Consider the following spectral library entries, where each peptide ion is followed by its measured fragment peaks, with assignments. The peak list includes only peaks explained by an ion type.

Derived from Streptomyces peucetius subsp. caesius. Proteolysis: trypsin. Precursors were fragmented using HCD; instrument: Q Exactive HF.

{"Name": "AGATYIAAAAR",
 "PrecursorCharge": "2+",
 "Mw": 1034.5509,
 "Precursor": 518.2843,
 "mz": [74.061,86.097,101.072,112.087,115.087,129.066,136.076,143.082,145.098,155.082,158.093,173.092,175.119,200.103,229.130,237.123,246.156,265.118,283.140,300.167,317.193,388.231,446.206,459.268,572.355,735.416,836.462],
 "rel": [157,613,187,165,135,335,336,96,178,253,238,378,1000,208,150,230,146,113,205,112,203,266,119,865,818,471,150],
 "annotation": ["imm T","imm L/I","a(2)","imm R-17","int. AA-28","b(2)","imm Y","int. AA","int. AT-28","int. AT-18","y(1)-17","int. AT","y(1)","b(3)","y(2)-17","int. TY-28","y(2)","int. TY","b(4)-18","y(3)-17","y(3)","y(4)","b(5)-18","y(5)","y(6)","y(7)","y(8)"]}
How sure: confident

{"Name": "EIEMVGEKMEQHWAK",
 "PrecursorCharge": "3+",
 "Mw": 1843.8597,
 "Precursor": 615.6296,
 "mz": [129.102,130.086,147.113,159.091,215.139,218.150,225.124,243.133,354.167,404.229,529.262,622.299,671.832,737.354,929.431],
 "rel": [779,160,258,196,1000,261,332,255,544,306,144,352,223,186,259],
 "annotation": ["y(1)-18","y(1)-17","y(1)","imm W","a(2)","y(2)","b(2)-18","b(2)","b(3)-18","y(3)","y(8)^2+","y(10)^2+","y(11)^2+","y(12)^2+","y(7)"]}
How sure: confident

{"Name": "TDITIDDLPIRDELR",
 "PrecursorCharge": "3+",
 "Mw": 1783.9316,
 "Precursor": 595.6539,
 "mz": [158.093,175.119,187.144,189.088,197.130,201.124,215.139,217.082,229.120,288.203,399.233,417.244,449.758,506.303,563.812,621.330,677.869,724.394,728.395,784.934,881.483],
 "rel": [138,873,451,332,232,323,296,590,138,993,153,294,200,1000,501,329,495,171,838,352,304],
 "annotation": ["y(1)-17","y(1)","int. IT-28","a(2)","int. IT-18","int. DI-28","int. IT","b(2)","int. DI","y(2)","y(3)-18","y(3)","y(7)^2+","y(8)^2+","y(9)^2+","y(10)^2+","y(11)^2+","int. PIRDEL","y(12)^2+","y(13)^2+","y(7)-17"]}
How sure: confident